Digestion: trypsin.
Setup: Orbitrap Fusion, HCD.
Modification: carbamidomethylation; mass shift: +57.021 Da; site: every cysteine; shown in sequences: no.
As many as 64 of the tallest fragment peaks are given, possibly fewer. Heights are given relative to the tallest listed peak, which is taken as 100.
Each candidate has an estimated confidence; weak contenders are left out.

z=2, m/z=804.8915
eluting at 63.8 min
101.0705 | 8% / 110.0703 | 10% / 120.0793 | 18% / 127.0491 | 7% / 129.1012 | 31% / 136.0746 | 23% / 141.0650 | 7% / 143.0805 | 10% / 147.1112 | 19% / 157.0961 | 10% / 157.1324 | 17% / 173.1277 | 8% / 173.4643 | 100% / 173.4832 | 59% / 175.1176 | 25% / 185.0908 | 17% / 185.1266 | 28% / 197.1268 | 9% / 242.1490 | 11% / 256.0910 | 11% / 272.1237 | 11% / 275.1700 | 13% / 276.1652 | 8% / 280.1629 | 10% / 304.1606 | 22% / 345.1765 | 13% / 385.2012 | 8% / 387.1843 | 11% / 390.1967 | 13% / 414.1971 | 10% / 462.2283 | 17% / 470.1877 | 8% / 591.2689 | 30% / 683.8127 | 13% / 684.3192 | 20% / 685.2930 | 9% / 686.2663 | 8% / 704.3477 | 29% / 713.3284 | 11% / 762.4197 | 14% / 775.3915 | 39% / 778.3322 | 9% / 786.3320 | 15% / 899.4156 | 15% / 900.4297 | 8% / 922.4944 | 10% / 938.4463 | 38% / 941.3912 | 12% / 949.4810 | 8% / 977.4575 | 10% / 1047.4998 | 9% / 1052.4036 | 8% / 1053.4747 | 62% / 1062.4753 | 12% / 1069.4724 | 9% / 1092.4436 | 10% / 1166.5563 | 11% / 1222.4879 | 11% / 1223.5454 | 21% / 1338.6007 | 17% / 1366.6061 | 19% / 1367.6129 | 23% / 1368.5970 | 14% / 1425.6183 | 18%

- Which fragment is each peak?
  136.0746: immonium Y, 157.1324: a2, 175.1176: y1, 185.1266: b2, 276.1652: y2, 462.2283: y4, 591.2689: y5, 704.3477: y6, 775.3915: y7, 938.4463: y8, 1053.4747: y9, 1166.5563: y10

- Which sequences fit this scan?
  LASNGIDYAIEGETR
Assignment confidence: 90%

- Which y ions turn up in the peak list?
  y1, y2, y4, y5, y6, y7, y8, y9 and y10.

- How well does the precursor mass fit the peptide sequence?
  Theory gives m/z 804.8968; the error is then -6.6 ppm.

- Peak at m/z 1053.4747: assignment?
  m/z 1053.4747 is y9: the last 9 residues (DYAIEGETR), charge 1+.